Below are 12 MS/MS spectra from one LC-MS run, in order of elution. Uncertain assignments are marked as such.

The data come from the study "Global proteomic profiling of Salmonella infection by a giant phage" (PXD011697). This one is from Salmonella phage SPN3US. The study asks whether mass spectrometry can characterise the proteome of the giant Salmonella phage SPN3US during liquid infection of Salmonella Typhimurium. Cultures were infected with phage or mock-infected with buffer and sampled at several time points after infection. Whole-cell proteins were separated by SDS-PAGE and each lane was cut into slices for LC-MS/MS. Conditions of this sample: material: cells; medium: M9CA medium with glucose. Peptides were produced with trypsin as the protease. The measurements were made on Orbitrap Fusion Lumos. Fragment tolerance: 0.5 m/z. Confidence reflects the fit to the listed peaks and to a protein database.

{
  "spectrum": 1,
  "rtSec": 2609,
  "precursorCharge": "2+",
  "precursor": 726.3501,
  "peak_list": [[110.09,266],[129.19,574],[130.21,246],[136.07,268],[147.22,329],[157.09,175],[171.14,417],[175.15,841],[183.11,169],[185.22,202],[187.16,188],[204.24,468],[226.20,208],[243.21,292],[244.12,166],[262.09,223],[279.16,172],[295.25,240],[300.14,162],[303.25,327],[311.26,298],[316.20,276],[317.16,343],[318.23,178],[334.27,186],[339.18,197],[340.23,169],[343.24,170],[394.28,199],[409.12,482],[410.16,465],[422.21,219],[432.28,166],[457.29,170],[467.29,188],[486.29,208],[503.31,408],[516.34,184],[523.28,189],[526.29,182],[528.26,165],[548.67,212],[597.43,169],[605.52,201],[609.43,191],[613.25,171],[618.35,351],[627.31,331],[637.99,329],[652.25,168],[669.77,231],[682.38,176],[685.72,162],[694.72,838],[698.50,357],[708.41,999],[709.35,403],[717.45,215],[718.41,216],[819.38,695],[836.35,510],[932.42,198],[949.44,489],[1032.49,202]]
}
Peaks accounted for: {"175.15": "y1", "836.35": "y6", "949.44": "y7 or b8", "171.14": "b2", "503.31": "y4", "618.35": "y5", "303.25": "y2", "717.45": "precursor-H2O++", "486.29": "b5-NH3 or y4-NH3", "932.42": "b8-NH3", "339.18": "b4-NH3", "157.09": "y1-H2O", "432.28": "y3"}
Peptide call: IGANM[+15.9949]IW[+31.9898]DAEKR (very likely, 90%)
Molecular formula: C61H98N18O21S
Bonds covered: 7 of 11
Precursor neutral mass: 1450.686 Da

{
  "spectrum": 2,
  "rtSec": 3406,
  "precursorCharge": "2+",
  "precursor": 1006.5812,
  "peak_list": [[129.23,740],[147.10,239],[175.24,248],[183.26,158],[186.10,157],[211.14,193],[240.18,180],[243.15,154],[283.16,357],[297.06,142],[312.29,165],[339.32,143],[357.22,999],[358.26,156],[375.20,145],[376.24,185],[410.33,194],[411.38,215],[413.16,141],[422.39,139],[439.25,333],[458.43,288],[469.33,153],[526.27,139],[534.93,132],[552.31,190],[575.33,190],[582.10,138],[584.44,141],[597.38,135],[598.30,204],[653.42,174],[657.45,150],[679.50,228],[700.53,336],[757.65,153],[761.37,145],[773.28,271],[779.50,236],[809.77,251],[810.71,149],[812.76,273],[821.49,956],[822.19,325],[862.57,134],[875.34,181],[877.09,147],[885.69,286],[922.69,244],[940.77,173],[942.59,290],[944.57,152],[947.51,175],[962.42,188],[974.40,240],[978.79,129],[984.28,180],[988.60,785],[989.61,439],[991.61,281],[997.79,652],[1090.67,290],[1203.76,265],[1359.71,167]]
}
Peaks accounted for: {"357.22": "y3", "821.49": "y15++", "129.23": "y1-H2O", "997.79": "precursor-H2O++", "700.53": "y7", "1090.67": "y10", "458.43": "y4", "885.69": "y16++", "991.61": "y9", "773.28": "y14++", "1203.76": "y11", "809.77": "b7", "922.69": "b8", "147.10": "y1", "653.42": "b5", "1359.71": "y13", "358.26": "y3 13C", "243.15": "b2", "810.71": "b7 13C", "339.32": "y3-H2O"}
Peptide call: IEKPK[+57.0215]GVIVQYGGQTPLK (likely, 65%); IEK[+57.0215]PKGVIVQYGGQTPLK (long shot, 10%)
The peaks do not settle the modification site.
Precursor neutral mass: 2011.148 Da

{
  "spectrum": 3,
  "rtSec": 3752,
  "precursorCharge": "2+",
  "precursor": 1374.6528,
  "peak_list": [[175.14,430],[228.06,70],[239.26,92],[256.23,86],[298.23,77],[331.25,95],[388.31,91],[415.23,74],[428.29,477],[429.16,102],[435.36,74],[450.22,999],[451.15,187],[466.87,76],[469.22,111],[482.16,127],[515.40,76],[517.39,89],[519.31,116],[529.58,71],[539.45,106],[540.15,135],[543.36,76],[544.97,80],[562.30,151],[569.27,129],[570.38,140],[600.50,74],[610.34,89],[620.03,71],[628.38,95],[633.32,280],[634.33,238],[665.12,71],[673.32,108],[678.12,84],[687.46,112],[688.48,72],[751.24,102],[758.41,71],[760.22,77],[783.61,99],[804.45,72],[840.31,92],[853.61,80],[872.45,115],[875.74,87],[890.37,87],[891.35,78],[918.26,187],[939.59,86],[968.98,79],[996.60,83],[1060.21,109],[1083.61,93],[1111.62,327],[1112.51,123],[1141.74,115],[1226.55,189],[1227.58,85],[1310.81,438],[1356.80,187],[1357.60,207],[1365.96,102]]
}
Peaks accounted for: {"450.22": "y3", "428.29": "b4", "175.14": "y1", "1111.62": "b10", "1226.55": "b11", "451.15": "y3 13C", "1112.51": "b10 13C", "1141.74": "y9", "872.45": "b16++", "687.46": "b7-H2O", "429.16": "b4 13C", "239.26": "b2-NH3", "256.23": "b2", "1227.58": "b11 13C", "996.60": "b9"}
Peptide call: VRGDYGGYQDDSGVHHLNVLDFQR with an M+1 precursor (very likely, 90%)
Molecular formula: C119H175N37O39
Bonds covered: 9 of 23
Precursor neutral mass: 2747.291 Da (M+1 peak)

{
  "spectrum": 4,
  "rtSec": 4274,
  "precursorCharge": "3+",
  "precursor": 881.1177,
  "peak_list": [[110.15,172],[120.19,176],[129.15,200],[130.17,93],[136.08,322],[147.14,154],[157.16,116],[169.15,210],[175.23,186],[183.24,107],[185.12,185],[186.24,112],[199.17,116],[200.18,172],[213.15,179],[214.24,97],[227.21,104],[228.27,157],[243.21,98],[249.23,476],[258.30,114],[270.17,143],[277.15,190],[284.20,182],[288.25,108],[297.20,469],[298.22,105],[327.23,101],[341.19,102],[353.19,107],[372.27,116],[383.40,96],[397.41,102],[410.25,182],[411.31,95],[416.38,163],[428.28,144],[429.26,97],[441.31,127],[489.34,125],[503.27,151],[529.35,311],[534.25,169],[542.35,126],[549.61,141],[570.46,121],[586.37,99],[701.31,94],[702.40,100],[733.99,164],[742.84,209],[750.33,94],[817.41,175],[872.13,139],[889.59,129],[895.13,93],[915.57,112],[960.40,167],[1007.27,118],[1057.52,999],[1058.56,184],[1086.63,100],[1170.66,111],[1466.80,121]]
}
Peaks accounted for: {"1057.52": "y9", "249.23": "a2", "136.08": "Y immonium", "529.35": "y9++", "277.15": "b2", "175.23": "y1", "1058.56": "y9 13C", "960.40": "y8 or b9-NH3", "733.99": "y13++", "416.38": "y3", "270.17": "y2-H2O", "489.34": "b4-H2O or b9++", "1466.80": "y13", "157.16": "y1-H2O", "1170.66": "y10", "288.25": "y2", "750.33": "b7"}
Peptide call: YIDDN[+0.9840]GAQVVVPAQIPSEVNDKIR (very likely, 90%)
Molecular formula: C115H185N31O40
Bonds covered: 8 of 23
Precursor neutral mass: 2640.331 Da

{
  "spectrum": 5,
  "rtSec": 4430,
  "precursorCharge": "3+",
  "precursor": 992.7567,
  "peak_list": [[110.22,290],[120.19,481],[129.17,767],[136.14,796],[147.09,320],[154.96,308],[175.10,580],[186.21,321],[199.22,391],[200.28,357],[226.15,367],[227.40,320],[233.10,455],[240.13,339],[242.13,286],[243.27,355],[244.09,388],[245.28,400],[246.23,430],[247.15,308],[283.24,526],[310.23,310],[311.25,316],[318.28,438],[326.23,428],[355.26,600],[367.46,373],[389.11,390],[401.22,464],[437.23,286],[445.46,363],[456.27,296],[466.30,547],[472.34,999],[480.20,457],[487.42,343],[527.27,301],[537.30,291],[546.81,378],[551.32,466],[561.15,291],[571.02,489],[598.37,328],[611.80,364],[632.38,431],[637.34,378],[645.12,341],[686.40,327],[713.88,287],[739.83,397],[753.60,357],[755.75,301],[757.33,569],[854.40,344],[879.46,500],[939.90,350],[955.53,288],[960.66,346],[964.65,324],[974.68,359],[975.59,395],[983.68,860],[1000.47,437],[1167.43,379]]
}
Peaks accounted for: {"136.14": "Y immonium", "175.10": "y1", "757.33": "y5", "466.30": "y3", "120.19": "F immonium", "318.28": "b3", "1000.47": "y7", "637.34": "b6"}
Peptide call: GPYATFNTPYQAM[+15.9949]FNANANEC[+57.0215]MYQR with an M+1 precursor (likely, 80%)
Precursor neutral mass: 2975.248 Da (M+1 peak)

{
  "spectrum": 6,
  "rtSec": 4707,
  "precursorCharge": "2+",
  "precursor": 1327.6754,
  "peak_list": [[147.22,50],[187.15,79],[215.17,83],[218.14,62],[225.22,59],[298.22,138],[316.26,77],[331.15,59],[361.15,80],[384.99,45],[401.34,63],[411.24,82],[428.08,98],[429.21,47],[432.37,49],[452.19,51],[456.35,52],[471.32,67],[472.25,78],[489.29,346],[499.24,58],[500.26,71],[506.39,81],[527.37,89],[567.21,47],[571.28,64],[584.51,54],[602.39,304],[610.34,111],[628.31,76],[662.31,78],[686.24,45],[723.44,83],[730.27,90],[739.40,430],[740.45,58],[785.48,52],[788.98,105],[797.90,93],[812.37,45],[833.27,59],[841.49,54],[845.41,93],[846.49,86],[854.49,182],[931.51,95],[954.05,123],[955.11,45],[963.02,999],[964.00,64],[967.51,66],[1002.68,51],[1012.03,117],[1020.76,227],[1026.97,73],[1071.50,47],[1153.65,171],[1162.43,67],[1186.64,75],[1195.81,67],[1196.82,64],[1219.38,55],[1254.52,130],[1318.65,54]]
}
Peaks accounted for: {"963.02": "y18++", "739.40": "y7", "489.29": "y5", "602.39": "y6", "1020.76": "y19++", "854.49": "y8", "298.22": "b3-H2O", "1254.52": "b24++", "954.05": "y18-H2O++", "730.27": "b7", "215.17": "b2", "411.24": "b4-H2O", "187.15": "a2", "316.26": "b3", "500.26": "b5", "471.32": "y5-H2O", "967.51": "y9", "401.34": "a4", "218.14": "y2", "331.15": "y3", "740.45": "y7 13C", "1318.65": "precursor-H2O++", "147.22": "y1", "432.37": "y4"}
Peptide call: TLTIADN[+0.9840]GVGMNRDEVIDHLGTIAK (near certain, 98%)
Molecular formula: C112H188N32O40S
Bonds covered: 14 of 24
Precursor neutral mass: 2653.336 Da

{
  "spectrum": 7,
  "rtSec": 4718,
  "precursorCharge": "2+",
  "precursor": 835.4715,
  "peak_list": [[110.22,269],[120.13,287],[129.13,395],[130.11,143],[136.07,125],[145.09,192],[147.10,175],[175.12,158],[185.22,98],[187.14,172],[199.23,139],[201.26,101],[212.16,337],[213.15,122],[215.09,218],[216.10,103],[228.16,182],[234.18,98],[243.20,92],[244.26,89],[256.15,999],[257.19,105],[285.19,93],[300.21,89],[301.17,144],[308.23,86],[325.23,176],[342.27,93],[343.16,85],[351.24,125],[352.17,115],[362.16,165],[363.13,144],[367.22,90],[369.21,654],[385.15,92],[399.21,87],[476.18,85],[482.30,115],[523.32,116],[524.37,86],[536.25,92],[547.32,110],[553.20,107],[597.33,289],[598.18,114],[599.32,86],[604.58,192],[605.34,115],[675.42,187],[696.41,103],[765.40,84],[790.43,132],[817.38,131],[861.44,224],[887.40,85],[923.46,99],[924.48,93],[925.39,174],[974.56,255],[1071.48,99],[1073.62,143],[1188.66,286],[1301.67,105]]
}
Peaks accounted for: {"256.15": "b2", "369.21": "b3", "129.13": "y1-H2O", "597.33": "b5", "1188.66": "y11", "974.56": "y9", "861.44": "y8", "675.42": "y6", "228.16": "a2", "147.10": "y1", "1073.62": "y10", "790.43": "y7", "351.24": "b3-H2O", "482.30": "b4", "598.18": "b5 13C", "547.32": "y5", "1301.67": "y12", "696.41": "b6", "234.18": "y2", "476.18": "y4"}
Peptide call: [+26.0157]-TQLIDVIADKAELSK (very likely, 85%)
Bonds covered: 12 of 14
Precursor neutral mass: 1668.928 Da

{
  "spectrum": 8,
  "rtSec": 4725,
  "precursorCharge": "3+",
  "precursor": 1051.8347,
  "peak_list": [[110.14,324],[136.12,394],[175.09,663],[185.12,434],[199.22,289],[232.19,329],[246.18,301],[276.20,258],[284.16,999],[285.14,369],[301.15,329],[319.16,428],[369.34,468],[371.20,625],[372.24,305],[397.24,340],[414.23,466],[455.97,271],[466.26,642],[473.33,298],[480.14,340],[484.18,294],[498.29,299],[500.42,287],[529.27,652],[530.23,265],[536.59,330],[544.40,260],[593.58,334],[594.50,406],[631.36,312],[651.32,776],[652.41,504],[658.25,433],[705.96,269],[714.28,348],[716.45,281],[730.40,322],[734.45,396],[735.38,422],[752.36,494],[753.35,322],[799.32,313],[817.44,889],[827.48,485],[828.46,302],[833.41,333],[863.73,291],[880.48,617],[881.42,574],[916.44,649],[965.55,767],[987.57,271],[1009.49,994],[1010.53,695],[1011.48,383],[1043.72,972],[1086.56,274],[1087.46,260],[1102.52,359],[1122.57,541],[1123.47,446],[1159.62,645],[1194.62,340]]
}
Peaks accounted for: {"1009.49": "y9", "651.32": "y6", "1010.53": "y9 13C", "175.09": "y1", "529.27": "b4", "466.26": "y4", "880.48": "y8", "1122.57": "y10", "752.36": "y7", "827.48": "b7", "414.23": "b3", "1123.47": "y10 13C", "319.16": "y3", "136.12": "Y immonium", "714.28": "b6", "232.19": "y2", "1086.56": "b9", "987.57": "b8", "530.23": "b4 13C"}
Peptide call: RQEN[+0.9840]GQIC[+57.0215]VVESPADIYAIEQTGQFSGR (very likely, 90%)
Molecular formula: C133H209N39O48S
Bonds covered: 15 of 27
Precursor neutral mass: 3152.482 Da

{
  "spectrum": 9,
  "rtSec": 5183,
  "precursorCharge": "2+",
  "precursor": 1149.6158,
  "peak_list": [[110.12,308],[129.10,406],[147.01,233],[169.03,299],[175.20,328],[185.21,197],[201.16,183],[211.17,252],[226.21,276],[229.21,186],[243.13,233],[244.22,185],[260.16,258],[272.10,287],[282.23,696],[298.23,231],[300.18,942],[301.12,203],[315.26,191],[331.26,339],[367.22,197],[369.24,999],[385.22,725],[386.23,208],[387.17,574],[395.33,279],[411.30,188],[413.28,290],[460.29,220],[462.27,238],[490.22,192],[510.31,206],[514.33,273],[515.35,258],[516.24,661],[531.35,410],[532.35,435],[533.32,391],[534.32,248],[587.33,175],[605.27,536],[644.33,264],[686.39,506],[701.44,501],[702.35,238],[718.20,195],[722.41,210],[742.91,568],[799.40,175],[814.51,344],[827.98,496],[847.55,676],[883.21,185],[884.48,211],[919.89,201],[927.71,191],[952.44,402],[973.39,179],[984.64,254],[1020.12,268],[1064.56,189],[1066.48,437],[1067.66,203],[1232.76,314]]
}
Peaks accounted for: {"369.24": "b4-H2O", "300.18": "b3", "847.55": "y16++", "516.24": "b5-H2O", "387.17": "b4", "742.91": "y14++ or b14++", "605.27": "b6", "686.39": "b13++", "701.44": "y7", "827.98": "b16++", "1066.48": "b10", "531.35": "y5", "129.10": "y1-H2O", "952.44": "b9", "814.51": "y8", "331.26": "y3", "1232.76": "y12", "110.12": "H immonium", "272.10": "a3", "514.33": "y5-NH3", "1020.12": "b20++", "644.33": "y6", "260.16": "y2", "984.64": "b19++", "211.17": "b2-H2O", "702.35": "b7", "243.13": "y2-NH3", "147.01": "y1", "460.29": "y4", "884.48": "b17++", "1067.66": "b10 13C", "927.71": "y9", "1064.56": "y10", "229.21": "b2", "883.21": "y17++", "201.16": "a2", "799.40": "b15++ or y15++", "587.33": "b6-H2O"}
Peptide call: [+26.0157]-DSASFAPLHNPAHLIGIAEALK (very likely, 85%)
Bonds covered: 18 of 21
Precursor neutral mass: 2297.217 Da

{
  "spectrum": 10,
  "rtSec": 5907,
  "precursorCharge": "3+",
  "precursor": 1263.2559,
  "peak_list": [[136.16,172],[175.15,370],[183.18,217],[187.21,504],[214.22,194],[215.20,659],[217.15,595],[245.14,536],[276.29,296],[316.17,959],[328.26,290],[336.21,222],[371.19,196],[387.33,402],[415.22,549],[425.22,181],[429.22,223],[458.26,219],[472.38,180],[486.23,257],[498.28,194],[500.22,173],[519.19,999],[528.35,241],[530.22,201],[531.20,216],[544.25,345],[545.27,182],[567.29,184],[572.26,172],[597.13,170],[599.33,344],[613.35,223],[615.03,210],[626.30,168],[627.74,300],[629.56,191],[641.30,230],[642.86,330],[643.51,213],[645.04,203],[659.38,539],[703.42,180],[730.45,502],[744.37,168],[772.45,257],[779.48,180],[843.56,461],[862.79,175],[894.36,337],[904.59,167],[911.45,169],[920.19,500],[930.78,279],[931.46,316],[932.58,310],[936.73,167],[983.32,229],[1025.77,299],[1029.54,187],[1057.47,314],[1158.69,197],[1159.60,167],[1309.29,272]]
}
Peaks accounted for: {"519.19": "y4", "215.20": "b2", "187.21": "a2", "920.19": "y14++", "175.15": "y1", "1057.47": "b10", "627.74": "y9++", "276.29": "y2", "328.26": "b3", "1309.29": "y22++", "983.32": "y7", "643.51": "b6", "1029.54": "a10", "425.22": "b4", "136.16": "Y immonium", "572.26": "b5"}
Peptide call: DVLPFAVEDAIPGNPSNPDDQEVIRDYWDNETR with an M+1 precursor (very likely, 90%)
Molecular formula: C165H244N44O59
Bonds covered: 13 of 32
Precursor neutral mass: 3786.746 Da (M+1 peak)

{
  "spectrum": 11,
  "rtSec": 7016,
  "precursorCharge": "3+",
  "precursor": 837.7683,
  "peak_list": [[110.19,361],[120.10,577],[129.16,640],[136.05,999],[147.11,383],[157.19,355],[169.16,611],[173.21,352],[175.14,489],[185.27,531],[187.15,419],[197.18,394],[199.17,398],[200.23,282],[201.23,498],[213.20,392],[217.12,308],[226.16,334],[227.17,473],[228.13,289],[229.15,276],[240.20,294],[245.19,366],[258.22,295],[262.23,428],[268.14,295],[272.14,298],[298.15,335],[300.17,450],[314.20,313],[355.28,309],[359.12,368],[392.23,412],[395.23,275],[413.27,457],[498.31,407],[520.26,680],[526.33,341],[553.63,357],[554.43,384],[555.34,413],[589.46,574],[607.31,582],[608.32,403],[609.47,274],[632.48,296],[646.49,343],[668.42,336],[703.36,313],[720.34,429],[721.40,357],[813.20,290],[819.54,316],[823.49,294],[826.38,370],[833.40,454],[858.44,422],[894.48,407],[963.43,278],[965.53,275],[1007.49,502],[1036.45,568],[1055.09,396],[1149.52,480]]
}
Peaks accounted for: {"136.05": "Y immonium", "520.26": "y4", "607.31": "y5", "120.10": "F immonium", "1007.49": "y18++", "833.40": "y7", "720.34": "y6", "555.34": "b6", "498.31": "b5", "147.11": "y1", "157.19": "a2", "668.42": "b7", "298.15": "b3", "965.53": "b10-H2O"}
Peptide call: LALEAGLLTTDDDYSVLLSPEFK with an M+1 precursor (very likely, 90%)
Molecular formula: C114H180N24O39
Bonds covered: 9 of 22
Precursor neutral mass: 2510.283 Da (M+1 peak)

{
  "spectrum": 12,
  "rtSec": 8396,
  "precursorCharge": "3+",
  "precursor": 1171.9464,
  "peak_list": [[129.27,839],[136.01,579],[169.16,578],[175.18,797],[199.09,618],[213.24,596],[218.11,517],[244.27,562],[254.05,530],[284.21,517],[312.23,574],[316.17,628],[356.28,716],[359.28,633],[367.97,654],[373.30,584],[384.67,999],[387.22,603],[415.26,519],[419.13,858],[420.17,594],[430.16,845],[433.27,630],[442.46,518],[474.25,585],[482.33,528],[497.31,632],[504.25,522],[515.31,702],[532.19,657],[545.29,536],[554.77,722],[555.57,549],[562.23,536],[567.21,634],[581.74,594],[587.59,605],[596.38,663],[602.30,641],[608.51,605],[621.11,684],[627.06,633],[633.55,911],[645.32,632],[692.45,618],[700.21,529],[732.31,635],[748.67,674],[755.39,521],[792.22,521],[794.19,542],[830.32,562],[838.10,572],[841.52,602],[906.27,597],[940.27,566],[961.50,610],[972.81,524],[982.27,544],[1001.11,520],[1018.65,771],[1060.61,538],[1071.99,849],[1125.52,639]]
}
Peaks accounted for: {"419.13": "y5", "532.19": "y6", "732.31": "y8", "1060.61": "y11"}
Peptide call: GIM[+15.9949]LDHATGIVVGETAVIEDDVSILQSVTLGGTGK with an M+2 precursor (toss-up, 55%)
Precursor neutral mass: 3512.817 Da (M+2 peak)